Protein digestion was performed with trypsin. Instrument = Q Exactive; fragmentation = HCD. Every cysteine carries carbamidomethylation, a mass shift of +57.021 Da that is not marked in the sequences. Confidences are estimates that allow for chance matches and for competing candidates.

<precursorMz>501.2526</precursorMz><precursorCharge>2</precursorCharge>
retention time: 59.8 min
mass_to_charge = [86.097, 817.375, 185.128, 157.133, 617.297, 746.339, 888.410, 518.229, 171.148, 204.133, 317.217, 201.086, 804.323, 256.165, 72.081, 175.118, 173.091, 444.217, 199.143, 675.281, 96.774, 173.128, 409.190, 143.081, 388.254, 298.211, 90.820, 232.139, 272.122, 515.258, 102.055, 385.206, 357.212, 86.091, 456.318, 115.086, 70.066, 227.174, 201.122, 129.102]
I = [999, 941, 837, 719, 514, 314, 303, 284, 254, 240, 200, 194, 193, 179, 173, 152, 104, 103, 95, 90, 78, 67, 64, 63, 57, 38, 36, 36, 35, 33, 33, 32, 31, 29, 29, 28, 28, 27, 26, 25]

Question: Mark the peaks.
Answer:
175.118 → y1 +R
518.229 → y4 +NND
617.297 → y5 +V
746.339 → y6 +E
817.375 → y7 +A
409.190 → y7++
888.410 → y8 +A
185.128 → b2 +LA
256.165 → b3 +A
385.206 → b4 +E
157.133 → a2
357.212 → a4
115.086 → internal AA-CO
143.081 → internal AA
173.091 → internal AE-CO
201.086 → internal AE
272.122 → internal AAE
72.081 → imm. V
86.097 → imm. L/I
102.055 → imm. E

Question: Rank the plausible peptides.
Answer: LAAEVNNDR, 99%
Looks chimeric with: VVECAPDGR (2+, m/z 501.74): b2 199.143, y2 232.139, y4 444.217, y5 515.258, y6 675.281, y7 804.323